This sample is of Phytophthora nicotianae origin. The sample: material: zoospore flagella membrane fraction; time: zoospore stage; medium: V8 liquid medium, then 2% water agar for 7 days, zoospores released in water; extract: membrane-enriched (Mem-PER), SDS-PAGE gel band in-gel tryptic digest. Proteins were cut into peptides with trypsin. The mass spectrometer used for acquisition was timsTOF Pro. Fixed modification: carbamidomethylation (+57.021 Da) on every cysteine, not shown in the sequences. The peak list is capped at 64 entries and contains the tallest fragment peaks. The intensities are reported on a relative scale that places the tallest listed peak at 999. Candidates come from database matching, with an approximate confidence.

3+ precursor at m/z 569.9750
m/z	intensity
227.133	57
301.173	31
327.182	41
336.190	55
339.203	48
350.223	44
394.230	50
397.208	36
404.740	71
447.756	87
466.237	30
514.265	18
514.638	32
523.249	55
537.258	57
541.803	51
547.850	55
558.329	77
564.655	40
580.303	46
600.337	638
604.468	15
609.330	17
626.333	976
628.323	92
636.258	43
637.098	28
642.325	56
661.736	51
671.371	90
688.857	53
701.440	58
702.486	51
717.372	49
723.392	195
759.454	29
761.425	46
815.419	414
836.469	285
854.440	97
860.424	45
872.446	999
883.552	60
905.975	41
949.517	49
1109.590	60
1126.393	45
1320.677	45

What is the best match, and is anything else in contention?
#1 VHLFEPIGGSAPDIAGK | 99%

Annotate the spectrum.
327.182 y7-H2O++ | 336.190 y7++ | 350.223 b3 | 397.208 int. EPIG | 541.803 y12++ | 600.337 y6 | 626.333 b5 | 671.371 y7 | 717.372 b14++ | 723.392 b6 | 815.419 y9 | 836.469 b7 | 854.440 y10-H2O | 872.446 y10 | 1320.677 b13

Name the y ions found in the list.
y6, y7, y9, y10 and y12.

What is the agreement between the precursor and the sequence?
m/z calculated: 569.9737. Resulting error: +2.3 ppm.

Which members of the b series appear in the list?
b3, b5, b6, b7, b13 and b14.

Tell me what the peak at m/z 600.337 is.
m/z 600.337, ion y6, the last 6 residues (PDIAGK), charge 1+.